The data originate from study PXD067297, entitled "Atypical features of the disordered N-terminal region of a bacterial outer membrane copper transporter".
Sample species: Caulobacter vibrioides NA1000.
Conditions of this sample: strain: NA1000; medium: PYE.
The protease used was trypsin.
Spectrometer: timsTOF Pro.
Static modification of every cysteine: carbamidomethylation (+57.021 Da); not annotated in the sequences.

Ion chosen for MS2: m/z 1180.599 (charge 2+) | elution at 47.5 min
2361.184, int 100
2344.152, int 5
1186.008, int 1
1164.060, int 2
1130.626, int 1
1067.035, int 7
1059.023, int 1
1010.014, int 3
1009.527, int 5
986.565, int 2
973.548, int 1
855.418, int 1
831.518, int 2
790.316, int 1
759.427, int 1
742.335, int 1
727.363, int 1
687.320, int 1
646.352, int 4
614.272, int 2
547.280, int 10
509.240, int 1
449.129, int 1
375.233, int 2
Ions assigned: 375.233 = y3, 547.280 = y5, 646.352 = y6, 759.427 = y7, 986.565 = y9, 1130.626 = y11, 1009.527 = y20++, 1067.035 = y21++, 614.272 = b6, 727.363 = b7, 855.418 = b8, 509.240 = b5-H2O
Interpretation: LNDPSSIQGGFNSGNLLVGDISR
P(correct): 99%
Alternative assignments: none
Chemical formula: C100H162N30O36
Calculated mass: 2359.1768 Da
Backbone bonds with an ion: 11 of 22
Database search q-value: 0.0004
Protein's organism: Caulobacter vibrioides